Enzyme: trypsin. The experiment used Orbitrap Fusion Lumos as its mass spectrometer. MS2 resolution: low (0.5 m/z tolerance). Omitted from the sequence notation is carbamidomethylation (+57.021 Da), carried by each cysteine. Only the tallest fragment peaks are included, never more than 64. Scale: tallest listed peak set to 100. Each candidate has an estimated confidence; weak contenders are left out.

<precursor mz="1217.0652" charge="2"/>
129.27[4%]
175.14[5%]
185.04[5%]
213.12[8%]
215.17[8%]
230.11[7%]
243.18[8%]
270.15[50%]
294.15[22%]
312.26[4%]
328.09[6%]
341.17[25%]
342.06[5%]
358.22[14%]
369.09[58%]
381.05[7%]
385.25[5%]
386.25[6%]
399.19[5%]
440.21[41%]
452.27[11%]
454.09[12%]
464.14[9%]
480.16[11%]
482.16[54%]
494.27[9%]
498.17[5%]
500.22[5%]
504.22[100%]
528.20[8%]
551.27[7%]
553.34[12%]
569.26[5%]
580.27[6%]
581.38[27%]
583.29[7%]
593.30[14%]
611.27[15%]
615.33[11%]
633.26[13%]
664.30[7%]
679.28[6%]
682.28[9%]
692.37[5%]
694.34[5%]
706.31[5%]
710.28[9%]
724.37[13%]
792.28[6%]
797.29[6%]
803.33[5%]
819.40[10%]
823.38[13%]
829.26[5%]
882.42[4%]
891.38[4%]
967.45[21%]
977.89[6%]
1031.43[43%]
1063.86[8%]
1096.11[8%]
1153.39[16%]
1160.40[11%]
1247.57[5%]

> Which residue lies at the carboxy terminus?
K (lysine).

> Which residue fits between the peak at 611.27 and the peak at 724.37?
A residue mass of 113.08, that of leucine or isoleucine (L/I), matches the observed gap of 113.10.

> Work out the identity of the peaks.
a2: 215.17
b2: 243.18
y2: 294.15
a3: 312.26
a4: 369.09
b5-H2O: 494.27
y4: 504.22
a6: 583.29
b6-H2O: 593.30
b6: 611.27
y5-H2O or y10-H2O 2+: 615.33
y5: 633.26
b7-H2O: 706.31
b7: 724.37
y6: 819.40
b8: 823.38
y8: 1031.43
y19 2+: 1096.11
y20 2+: 1160.40
y10: 1247.57

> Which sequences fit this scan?
#1 IEPGDVLVTDM[Oxidation]TDPDWEPIM[Oxidation]K (confidence 0.99)

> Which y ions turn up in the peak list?
y2, y4, y5, y6, y8, y10, y19 and y20.

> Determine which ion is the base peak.
That's y4 at m/z 504.22, in other words the last 4 residues (PIMK), charge 1+.

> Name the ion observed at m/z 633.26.
What appears at m/z 633.26 is y5, namely the last 5 residues (EPIMK), charge 1+.

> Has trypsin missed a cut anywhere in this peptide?
Zero.